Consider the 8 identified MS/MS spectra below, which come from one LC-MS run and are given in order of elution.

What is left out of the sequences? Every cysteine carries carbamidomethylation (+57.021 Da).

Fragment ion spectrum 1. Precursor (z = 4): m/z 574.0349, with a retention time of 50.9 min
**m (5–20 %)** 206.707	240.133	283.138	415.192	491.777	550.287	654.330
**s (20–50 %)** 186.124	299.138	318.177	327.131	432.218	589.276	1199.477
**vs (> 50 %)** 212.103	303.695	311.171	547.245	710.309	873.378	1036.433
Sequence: LPNVKEIDGKYYYYDNNGK (fairly confident)
Theoretical neutral mass: 2292.1063 Da
Explained intensity: 74%
Protein match: Glucosyltransferase-I (gtfB, P08987)
Location: 159-177
Assignments:
  318.177 y3
  432.218 y4
  547.245 y5
  710.309 y6
  873.378 y7
  1036.433 y8
  186.124 y2-H2O
  415.192 y4-NH3
  212.103 int PN
  299.138 int YY-CO
  311.171 int PNV
  327.131 int YY

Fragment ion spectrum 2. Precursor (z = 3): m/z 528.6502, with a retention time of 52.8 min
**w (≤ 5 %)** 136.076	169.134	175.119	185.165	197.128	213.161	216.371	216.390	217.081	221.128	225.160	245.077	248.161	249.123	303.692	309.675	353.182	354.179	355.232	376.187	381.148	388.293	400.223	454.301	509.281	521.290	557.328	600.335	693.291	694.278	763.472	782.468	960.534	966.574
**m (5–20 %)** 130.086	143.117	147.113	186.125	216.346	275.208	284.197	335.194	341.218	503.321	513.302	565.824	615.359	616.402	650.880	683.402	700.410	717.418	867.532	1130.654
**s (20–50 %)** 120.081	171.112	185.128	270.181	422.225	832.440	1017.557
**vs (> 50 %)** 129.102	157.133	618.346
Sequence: AIVAVLGKDVPVSSTK (confident)
Theoretical neutral mass: 1582.9294 Da
Explained intensity: 78%
Protein match: 3-oxoacyl-[acyl-carrier-protein] synthase 2 (fabF, A0AAX1K2D4)
Location: 317-332
Assignments:
  147.113 y1
  248.161 y2
  335.194 y3
  422.225 y4
  521.290 y5
  618.346 y6
  309.675 y6²⁺
  717.418 y7
  832.440 y8
  960.534 y9
  1017.557 y10
  509.281 y10²⁺
  1130.654 y11
  565.824 y11²⁺
  615.359 y12²⁺
  650.880 y13²⁺
  700.410 y14²⁺
  185.128 b2
  284.197 b3
  355.232 b4
  454.301 b5
  867.532 b9
  129.102 y1-H2O
  130.086 y1-NH3
  600.335 y6-H2O
  157.133 a2
  143.117 int VA-CO
  169.134 int VP-CO
  171.112 int VA
  185.165 int IV-CO
  186.125 int GK
  197.128 int VP
  213.161 int IV
  270.181 int VAV
  341.218 int AVLG
Apparently also in the isolation window: ENKQNNFEDETFLDIKK, 4+, precursor 528.76. Ions: y2 275.208, y3 388.293, y4 503.321, y5 616.402, y6 763.472

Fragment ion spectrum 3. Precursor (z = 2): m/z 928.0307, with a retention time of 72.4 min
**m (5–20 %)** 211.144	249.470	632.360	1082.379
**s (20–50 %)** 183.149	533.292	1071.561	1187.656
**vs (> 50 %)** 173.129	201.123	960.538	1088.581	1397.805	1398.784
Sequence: TVVGTPIVQGATVVGTVEK (fairly confident)
Theoretical neutral mass: 1854.0462 Da
Explained intensity: 87%
Protein match: Large ribosomal subunit protein bL21 (rplU, Q8DUQ6)
Location: 48-66
Assignments:
  533.292 y5
  632.360 y6
  960.538 y10
  1088.581 y11
  1187.656 y12
  1397.805 y14
  201.123 b2
  1071.561 y11-NH3
  173.129 a2
  183.149 int PI-CO
  211.144 int PI

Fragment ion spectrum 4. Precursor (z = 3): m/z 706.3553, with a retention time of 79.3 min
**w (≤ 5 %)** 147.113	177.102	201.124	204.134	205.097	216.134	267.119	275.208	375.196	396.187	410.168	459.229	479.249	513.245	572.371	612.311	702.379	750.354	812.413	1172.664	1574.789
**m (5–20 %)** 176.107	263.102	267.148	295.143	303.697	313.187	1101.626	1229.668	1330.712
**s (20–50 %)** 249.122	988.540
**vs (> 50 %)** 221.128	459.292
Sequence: TFFFDETGALSNNTLPSKK (confident)
Theoretical neutral mass: 2116.0477 Da
Explained intensity: 86%
Protein match: Glucosyltransferase-SI (gtfC, P13470)
Location: 215-233
Assignments:
  147.113 y1
  275.208 y2
  459.292 y4
  572.371 y5
  988.540 y9
  1101.626 y10
  1172.664 y11
  1229.668 y12
  1330.712 y13
  1574.789 y15
  249.122 b2
  396.187 b3
  221.128 a2
  201.124 int LS
  216.134 int SK
  263.102 int FD
  267.148 int FF-CO
  295.143 int FF
  313.187 int PSK
  410.168 int FFD

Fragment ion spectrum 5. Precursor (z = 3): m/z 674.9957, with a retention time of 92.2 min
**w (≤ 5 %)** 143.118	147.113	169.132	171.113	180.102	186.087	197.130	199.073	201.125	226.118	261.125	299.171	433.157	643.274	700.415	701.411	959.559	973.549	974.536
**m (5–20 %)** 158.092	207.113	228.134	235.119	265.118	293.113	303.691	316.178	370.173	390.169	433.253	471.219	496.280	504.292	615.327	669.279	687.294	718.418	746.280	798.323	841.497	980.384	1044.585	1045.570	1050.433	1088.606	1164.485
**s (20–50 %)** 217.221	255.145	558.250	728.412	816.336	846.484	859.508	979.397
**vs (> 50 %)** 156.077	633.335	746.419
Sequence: HPVVAEIINAYEESTDVH (confident)
Theoretical neutral mass: 2021.9694 Da
Explained intensity: 78%
Protein match: PhoH-like protein (IGS65_000655, A0AAX1K2P1)
Location: 304-321
Assignments:
  156.077 y1
  255.145 y2
  370.173 y3
  471.219 y4
  558.250 y5
  687.294 y6
  816.336 y7
  979.397 y8
  1050.433 y9
  1164.485 y10
  235.119 b2
  433.253 b4
  504.292 b5
  633.335 b6
  746.419 b7
  859.508 b8
  973.549 b9
  1044.585 b10
  669.279 y6-H2O
  798.323 y7-H2O
  316.178 b3-H2O
  615.327 b6-H2O
  728.412 b7-H2O
  841.497 b8-H2O
  143.118 int VA-CO
  158.092 int NA-CO
  169.132 int PV-CO
  171.113 int VA
  186.087 int NA
  197.130 int PV
  228.134 int IN
  265.118 int YE-CO
  293.113 int YE
  299.171 int INA
  433.157 int ESTD
  496.280 int PVVAE

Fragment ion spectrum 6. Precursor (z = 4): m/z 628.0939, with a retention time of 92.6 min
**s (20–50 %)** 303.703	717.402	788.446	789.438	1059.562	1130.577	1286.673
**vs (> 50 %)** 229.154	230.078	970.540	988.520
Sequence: GLVDNAPSVLKEGVAAAEAEELKAK (fairly confident)
Theoretical neutral mass: 2508.3435 Da
Explained intensity: 57%
Protein match: Large ribosomal subunit protein bL12 (rplL, Q8DUG9)
Location: 87-111
Assignments:
  717.402 y6
  788.446 y7
  988.520 y9
  1059.562 y10
  1130.577 y11
  1286.673 y13
  970.540 y19²⁺

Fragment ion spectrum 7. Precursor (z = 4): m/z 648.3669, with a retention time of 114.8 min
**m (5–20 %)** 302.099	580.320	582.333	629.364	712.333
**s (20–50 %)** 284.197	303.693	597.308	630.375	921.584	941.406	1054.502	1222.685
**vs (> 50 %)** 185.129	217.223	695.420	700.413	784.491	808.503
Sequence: TNRPLLIIADDVDGEALPTLVLNK (fairly confident)
Theoretical neutral mass: 2589.4378 Da
Explained intensity: 52%
Protein match: Chaperonin GroEL (groEL, Q8CWW6)
Location: 241-264
Assignments:
  784.491 y7
  582.333 b5
  695.420 b6
  808.503 b7
  921.584 b8
  1222.685 b11
  185.129 int IA
  302.099 int ADD

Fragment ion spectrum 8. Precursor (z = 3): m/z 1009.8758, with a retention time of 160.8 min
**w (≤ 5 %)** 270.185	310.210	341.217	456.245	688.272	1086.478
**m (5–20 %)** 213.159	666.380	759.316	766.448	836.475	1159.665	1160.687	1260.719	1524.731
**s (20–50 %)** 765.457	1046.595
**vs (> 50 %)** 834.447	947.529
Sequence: VLGADPLVASGIGEEDMLTLVLPYIQSAR (fairly confident)
Theoretical neutral mass: 3026.5998 Da
Explained intensity: 88%
Protein match: Dipeptidase (IGS65_001815, A0AAX1K648)
Location: 103-131
Assignments:
  834.447 y7
  947.529 y8
  1046.595 y9
  1159.665 y10
  1260.719 y11
  213.159 b2
  270.185 b3
  341.217 b4
  456.245 b5
  666.380 b7
  765.457 b8
  836.475 b9
  310.210 int PLV

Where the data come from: This sample is of Streptococcus mutans serotype C origin. Recorded for this sample: material: cytoplasmic membrane; medium: Terleckyj defined medium; genotype: sfp deletion. Digest: trypsin. Spectra were acquired on Q Exactive HF.